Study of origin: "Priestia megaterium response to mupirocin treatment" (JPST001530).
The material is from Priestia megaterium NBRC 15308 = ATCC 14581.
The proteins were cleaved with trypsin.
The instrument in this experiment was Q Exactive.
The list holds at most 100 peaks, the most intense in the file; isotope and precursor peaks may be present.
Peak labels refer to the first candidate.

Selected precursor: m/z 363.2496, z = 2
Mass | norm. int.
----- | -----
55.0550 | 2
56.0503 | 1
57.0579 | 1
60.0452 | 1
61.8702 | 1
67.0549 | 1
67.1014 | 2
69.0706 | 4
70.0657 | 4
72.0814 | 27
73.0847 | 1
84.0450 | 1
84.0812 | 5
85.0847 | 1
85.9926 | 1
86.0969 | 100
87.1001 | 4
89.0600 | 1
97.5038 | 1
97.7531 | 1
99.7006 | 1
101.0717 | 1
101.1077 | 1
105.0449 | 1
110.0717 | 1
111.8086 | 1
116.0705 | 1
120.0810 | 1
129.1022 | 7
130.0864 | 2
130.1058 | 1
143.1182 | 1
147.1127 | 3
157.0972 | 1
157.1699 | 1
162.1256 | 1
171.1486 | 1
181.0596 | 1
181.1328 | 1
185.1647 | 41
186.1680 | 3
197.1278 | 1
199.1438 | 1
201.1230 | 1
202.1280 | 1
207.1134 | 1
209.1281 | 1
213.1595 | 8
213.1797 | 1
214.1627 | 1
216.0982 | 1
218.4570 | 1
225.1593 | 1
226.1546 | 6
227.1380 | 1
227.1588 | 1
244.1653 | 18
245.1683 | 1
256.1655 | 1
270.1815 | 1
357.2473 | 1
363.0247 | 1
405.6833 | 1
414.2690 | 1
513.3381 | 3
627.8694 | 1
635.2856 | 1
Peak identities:
* 147.1127 = y1
* 244.1653 = y2
* 357.2473 = y3
* 414.2690 = y4
* 513.3381 = y5
* 213.1595 = b2
* 129.1022 = y1-H2O
* 130.0864 = y1-NH3
* 226.1546 = y2-H2O
* 227.1380 = y2-NH3
* 185.1647 = a2
* 157.0972 = internal VG
* 171.1486 = internal VV-CO
* 199.1438 = internal VV
* 256.1655 = internal VVG
* 270.1815 = internal VGL
* 70.0657 = imm P
* 72.0814 = imm V
* 84.0812 = imm K-NH3
* 86.0969 = imm L/I
* 101.1077 = imm K
* 73.0847 = imm V+i
* 85.0847 = imm K-NH3+i
* 87.1001 = imm L/I+i
* 130.1058 = y1-H2O+i
* 186.1680 = a2+i
* 214.1627 = b2+i
* 227.1588 = y2-H2O+i
* 245.1683 = y2+i
Possible peptides:
1) IVVGLPK 98%
Chemical formula: C35H64N8O8; Monoisotopic mass: 724.4847 Da; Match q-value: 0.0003; Protein match: Putative pre-16S rRNA nuclease (BG04_1601, A0A0B6ACT4); Organism: Priestia megaterium; Measured neutral mass: 724.485 Da